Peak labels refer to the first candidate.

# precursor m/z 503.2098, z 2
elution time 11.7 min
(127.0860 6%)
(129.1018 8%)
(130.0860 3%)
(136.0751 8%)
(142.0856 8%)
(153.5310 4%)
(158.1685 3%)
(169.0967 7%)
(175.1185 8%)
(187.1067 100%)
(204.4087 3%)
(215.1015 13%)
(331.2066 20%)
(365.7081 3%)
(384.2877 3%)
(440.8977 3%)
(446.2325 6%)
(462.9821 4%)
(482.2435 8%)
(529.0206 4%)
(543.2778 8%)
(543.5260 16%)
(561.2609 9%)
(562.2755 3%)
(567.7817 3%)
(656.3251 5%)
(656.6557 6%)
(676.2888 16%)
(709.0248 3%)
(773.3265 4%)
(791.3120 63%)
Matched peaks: y1 = 175.12 | y3 = 331.21 | y4 = 446.23 | y5 = 561.26 | y6 = 676.29 | y7 = 791.31 | b2 = 215.10 | a2 = 187.11
Best match: DVDDDDGVR - 0.99
Matched intensity: 66%; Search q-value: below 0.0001; Protein's organism: Caenorhabditis elegans; Neutral mass: 1004.405 Da

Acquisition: Source organism: Caenorhabditis elegans. Conditions of this sample: material: embryos; treatment: heat stress (26 °C); extract: GFP-Trap immunoprecipitation. The proteins underwent trypsin digestion. Data were collected with HCD fragmentation on Orbitrap Exploris 480.